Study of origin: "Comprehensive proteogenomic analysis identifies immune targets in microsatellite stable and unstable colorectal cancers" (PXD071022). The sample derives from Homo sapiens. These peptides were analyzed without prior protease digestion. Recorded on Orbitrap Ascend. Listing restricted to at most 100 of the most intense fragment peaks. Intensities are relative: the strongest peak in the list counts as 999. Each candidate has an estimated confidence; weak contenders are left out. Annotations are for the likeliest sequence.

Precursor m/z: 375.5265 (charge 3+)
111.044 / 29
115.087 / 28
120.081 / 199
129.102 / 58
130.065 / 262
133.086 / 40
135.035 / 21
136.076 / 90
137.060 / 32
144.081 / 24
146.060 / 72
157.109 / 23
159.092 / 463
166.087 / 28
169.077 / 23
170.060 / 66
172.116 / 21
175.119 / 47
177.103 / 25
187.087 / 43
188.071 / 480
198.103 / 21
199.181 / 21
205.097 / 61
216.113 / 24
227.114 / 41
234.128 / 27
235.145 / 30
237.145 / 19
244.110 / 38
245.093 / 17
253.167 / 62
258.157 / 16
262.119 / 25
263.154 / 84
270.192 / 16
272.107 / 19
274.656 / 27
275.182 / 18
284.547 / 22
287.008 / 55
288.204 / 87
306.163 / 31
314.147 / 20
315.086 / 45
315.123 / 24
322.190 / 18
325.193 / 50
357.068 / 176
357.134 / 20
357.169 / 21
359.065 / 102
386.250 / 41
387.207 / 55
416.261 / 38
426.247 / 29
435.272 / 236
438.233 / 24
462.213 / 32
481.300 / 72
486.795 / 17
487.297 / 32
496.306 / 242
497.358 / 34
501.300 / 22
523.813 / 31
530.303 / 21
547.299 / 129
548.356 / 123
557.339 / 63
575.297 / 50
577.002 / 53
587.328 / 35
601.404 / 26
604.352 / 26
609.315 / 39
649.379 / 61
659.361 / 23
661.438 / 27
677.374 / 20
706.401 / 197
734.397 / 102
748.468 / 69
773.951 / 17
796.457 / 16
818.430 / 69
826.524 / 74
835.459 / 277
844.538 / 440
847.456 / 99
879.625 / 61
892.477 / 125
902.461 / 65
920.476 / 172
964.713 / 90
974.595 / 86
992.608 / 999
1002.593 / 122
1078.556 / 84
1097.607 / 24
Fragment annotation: nothing assigned
Leading candidate: none found
Neutral mass: 1123.558 Da